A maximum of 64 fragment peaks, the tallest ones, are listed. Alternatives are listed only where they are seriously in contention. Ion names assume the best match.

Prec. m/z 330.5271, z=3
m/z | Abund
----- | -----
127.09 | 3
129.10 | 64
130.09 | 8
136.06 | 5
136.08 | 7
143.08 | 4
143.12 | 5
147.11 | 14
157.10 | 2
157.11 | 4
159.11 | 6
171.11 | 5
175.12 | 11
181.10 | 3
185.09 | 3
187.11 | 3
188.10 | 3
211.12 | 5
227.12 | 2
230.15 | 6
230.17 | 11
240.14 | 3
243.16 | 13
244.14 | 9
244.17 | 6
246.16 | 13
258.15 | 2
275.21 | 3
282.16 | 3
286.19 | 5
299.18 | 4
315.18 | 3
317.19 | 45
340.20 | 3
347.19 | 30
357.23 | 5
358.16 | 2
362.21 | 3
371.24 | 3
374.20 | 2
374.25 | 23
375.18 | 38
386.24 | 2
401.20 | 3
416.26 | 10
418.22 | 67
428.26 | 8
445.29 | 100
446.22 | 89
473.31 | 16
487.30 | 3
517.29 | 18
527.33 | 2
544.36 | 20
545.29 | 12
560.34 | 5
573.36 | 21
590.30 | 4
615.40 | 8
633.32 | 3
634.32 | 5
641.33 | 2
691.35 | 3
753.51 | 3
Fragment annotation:
- 147.11: y1
- 374.25: y3
- 445.29: y4
- 544.36: y5
- 615.40: y6
- 244.14: b2
- 375.18: b3
- 188.10: b3 2+
- 446.22: b4
- 545.29: b5
- 129.10: y1-H2O
- 130.09: y1-NH3
- 286.19: y2-NH3
- 357.23: y3-NH3
- 428.26: y4-NH3
- 527.33: y5-NH3
- 227.12: b2-NH3
- 358.16: b3-NH3
- 347.19: a3
- 418.22: a4
- 517.29: a5
- 143.08: internal AA
- 143.12: internal AV-CO
- 171.11: internal AV
- 299.18: internal AAR
Proposed peptides:
1. RSMAVAARK - firm, 99%
Elemental formula: C40H76N16O11S
Theoretical neutral mass: 988.5600 Da
Backbone bonds with an ion: 6 of 8
Protein: Myosin-9 (MYH9, P35579)
Location: 1605-1613
Protein's organism: Homo sapiens
Stretches of unproven order: R1-S2, A7-R8

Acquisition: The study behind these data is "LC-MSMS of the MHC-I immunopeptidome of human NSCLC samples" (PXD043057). Sample organism: Homo sapiens. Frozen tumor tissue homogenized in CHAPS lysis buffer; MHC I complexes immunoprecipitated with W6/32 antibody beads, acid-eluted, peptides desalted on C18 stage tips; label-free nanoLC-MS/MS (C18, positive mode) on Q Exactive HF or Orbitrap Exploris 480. Conditions of this sample: material: lung tumor tissue; clinical group: non-small cell lung carcinoma; extract: MHC class I immunoprecipitation (W6/32), eluted peptides. No protease step here; the peptides were measured undigested.